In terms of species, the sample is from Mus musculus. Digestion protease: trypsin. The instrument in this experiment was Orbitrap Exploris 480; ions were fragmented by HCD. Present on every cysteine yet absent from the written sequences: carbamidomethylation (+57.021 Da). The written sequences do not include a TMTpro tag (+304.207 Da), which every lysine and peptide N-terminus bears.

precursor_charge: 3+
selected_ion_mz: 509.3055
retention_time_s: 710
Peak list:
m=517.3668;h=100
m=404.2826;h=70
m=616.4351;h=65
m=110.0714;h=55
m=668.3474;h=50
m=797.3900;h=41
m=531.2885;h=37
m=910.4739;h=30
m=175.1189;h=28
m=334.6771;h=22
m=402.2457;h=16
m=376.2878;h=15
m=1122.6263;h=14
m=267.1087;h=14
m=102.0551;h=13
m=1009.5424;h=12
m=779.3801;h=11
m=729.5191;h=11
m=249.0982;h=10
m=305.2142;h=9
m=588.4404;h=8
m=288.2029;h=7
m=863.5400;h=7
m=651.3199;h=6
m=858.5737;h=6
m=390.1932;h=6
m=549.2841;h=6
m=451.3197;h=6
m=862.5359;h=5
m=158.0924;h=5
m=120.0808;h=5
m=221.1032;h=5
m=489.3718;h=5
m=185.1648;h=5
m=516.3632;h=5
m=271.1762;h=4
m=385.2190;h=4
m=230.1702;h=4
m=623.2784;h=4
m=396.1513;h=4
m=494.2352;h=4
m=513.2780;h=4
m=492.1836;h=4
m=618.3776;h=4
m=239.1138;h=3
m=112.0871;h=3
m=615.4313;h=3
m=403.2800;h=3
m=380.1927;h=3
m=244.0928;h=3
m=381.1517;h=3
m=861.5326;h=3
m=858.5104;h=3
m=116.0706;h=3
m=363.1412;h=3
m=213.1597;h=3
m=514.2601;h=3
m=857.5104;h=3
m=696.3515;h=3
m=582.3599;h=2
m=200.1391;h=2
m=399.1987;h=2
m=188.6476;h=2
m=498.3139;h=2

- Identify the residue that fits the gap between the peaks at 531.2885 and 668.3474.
  Spacing 137.0589 -> histidine (H), residue mass 137.0589.

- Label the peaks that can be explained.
  - 517.3668: b2
- 404.2826: b1
- 616.4351: b3
- 110.0714: imm H
- 668.3474: y5
- 797.3900: y6
- 531.2885: y4
- 910.4739: y7
- 175.1189: y1
- 334.6771: y5(2+)
- 402.2457: y3
- 376.2878: a1
- 1122.6263: y9
- 267.1087: internal EH
- 102.0551: imm E
- 1009.5424: y8
- 779.3801: y6-H2O
- 729.5191: b4
- 249.0982: internal EH-H2O
- 305.2142: whole tag
- 588.4404: a3
- 288.2029: y2
- 651.3199: y5-NH3
- 390.1932: y6-H2O(2+)
- 158.0924: y1-NH3
- 489.3718: a2
- 185.1648: internal LV-CO
- 271.1762: y2-NH3
- 385.2190: y3-NH3
- 396.1513: internal EHE
- 494.2352: internal HENL
- 513.2780: y4-H2O
- 239.1138: internal EH-CO
- 112.0871: imm R-NH3
- 380.1927: internal IEH
- 244.0928: internal EN
- 381.1517: internal HEN
- 363.1412: internal HEN-H2O
- 213.1597: internal LV
- 514.2601: y4-NH3
- 399.1987: y6(2+)
- 498.3139: b6(2+)

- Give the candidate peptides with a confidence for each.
  VLVIEHENLR, probability 0.99

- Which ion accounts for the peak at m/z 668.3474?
  What appears at m/z 668.3474 is y5, namely the last 5 residues (HENLR), charge 1+.